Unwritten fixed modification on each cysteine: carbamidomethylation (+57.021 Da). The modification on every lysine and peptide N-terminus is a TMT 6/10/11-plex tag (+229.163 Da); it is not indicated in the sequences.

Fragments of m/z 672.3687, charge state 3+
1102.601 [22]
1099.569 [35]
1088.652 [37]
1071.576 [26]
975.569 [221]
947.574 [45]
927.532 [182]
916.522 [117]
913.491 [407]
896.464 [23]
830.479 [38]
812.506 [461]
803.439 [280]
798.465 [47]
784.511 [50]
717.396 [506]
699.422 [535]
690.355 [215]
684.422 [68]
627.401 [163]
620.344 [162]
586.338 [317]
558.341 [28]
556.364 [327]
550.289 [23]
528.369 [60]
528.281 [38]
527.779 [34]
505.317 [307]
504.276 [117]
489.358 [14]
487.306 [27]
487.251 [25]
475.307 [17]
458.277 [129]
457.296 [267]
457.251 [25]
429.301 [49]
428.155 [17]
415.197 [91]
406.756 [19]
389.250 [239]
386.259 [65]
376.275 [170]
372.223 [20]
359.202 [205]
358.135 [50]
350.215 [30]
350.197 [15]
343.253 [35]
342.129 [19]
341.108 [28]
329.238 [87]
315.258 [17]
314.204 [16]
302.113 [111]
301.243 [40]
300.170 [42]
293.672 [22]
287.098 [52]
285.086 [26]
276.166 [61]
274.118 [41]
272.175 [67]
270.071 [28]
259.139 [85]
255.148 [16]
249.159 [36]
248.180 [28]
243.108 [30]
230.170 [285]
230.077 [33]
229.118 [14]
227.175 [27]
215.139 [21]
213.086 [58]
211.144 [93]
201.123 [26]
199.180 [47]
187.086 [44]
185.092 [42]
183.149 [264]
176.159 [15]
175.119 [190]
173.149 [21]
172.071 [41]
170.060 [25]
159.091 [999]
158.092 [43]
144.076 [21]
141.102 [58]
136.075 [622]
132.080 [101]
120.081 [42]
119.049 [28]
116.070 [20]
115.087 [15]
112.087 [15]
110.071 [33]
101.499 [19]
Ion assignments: 112.087: imm. R-NH3, 158.092: y1-NH3+, 159.091: imm. W, 175.119: y1+, 230.170: intact tag, 243.108: int(AGN), 259.139: y2-NH3+, 276.166: y2+, 287.098: int(GND), 301.243: a1+, 329.238: b1+, 358.135: int(AGND), 372.223: y3-NH3+, 386.259: b2+, 389.250: y3+, 415.197: int(DWI), 429.301: a3+, 457.296: b3+, 487.251: y4-NH3+, 504.276: y4+, 528.281: int(DWII), 528.369: a4+, 556.364: b4+, 627.401: b5+, 684.422: b6+, 690.355: y5+, 798.465: b7+, 803.439: y6+, 896.464: b8-NH3+, 913.491: b8+, 916.522: y7+, 1071.576: a9+, 1099.569: b9+, 1102.601: y8+
Putative peptide: VGAVAGNDWIIWDITR, confident
Modified residues: only the fixed ones; Formula: C90[13C]4H144N23[15N]O25; Monoisotopic mass: 2014.0839 Da; Precursor mass error: +0.2 ppm; Intensity explained: 44%; Bond coverage: 15 of 15; From protein: Nucleoporin Nup37 (Nup37, Q9CWU9); Protein positions: 224-239; Neutral mass: 2014.084 Da
Probable second peptide in the scan: LDQLIYIPLPDEK (3+), giving 376.275: y1+, 458.277: b2+, 505.317: y2+, 586.338: b3+, 620.344: y3+, 699.422: b4+, 717.396: y4+, 812.506: b5+, 830.479: y5+, 927.532: y6+, 975.569: b6+, 1088.652: b7+

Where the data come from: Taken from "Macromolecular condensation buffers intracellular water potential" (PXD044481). Species: Mus musculus. Experimental condition: material: primary lung fibroblasts; tmt channels: control, hypoosmotic, hyperosmotic, low temperature, high temperature (duplicates) mixed in one run. enzyme=trypsin. The instrument was Q Exactive, and the fragmentation method was HCD.